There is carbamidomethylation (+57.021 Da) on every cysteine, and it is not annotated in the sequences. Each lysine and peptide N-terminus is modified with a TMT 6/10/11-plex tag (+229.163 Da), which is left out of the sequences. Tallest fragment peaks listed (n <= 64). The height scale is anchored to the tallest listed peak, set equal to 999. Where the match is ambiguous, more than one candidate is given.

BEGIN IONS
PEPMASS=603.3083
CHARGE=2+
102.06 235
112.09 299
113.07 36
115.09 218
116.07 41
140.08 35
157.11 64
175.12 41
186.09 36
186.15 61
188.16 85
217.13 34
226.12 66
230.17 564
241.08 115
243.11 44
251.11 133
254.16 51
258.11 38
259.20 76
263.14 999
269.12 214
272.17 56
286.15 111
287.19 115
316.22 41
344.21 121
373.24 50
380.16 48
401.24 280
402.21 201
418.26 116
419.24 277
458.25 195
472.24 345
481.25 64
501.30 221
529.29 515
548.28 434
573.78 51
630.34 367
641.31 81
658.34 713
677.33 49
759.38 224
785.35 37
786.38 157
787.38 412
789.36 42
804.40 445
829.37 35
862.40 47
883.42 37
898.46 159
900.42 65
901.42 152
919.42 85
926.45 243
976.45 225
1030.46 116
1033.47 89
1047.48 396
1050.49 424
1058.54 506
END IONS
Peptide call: GGGQEERPF
Probability correct: 99%
Not ruled out: none close
Mods: only the fixed ones
Formula: C49[13C]4H81N14[15N]O17
Monoisotopic mass: 1204.6039 Da
Backbone bonds with an ion: 7 of 8
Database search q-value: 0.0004
Protein match: Ketosamine-3-kinase (FN3KRP, Q9HA64)
Species: Homo sapiens
Peptide ends: one end was not made by the enzyme
Peak annotations: 263.14 -> y2; 658.34 -> b5; 230.17 -> tag ion; 529.29 -> b4; 548.28 -> y4; 787.38 -> b6; 630.34 -> a5; 472.24 -> b7(2+); 112.09 -> immonium R-17; 401.24 -> b3; 419.24 -> y3; 926.45 -> b7-17; 102.06 -> immonium E; 759.38 -> a6; 501.30 -> a4; 402.21 -> y3-17; 901.42 -> y8-18; 344.21 -> b2; 287.19 -> b1; 286.15 -> internal-ER; 919.42 -> y8; 641.31 -> b5-17; 259.20 -> a1; 254.16 -> internal-RP; 373.24 -> a3; 677.33 -> y5; 862.40 -> y7; 243.11 -> internal-GGQ; 316.22 -> a2; 258.11 -> internal-QE; 186.09 -> internal-GQ

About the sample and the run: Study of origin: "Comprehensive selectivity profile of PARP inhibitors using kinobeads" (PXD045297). Species: Homo sapiens. Experimental condition: material: lysate mix of HEK293, K-562, HepG2 cells and placenta; method: kinobeads pull-down, TMT labelled. Proteolysis was carried out with trypsin.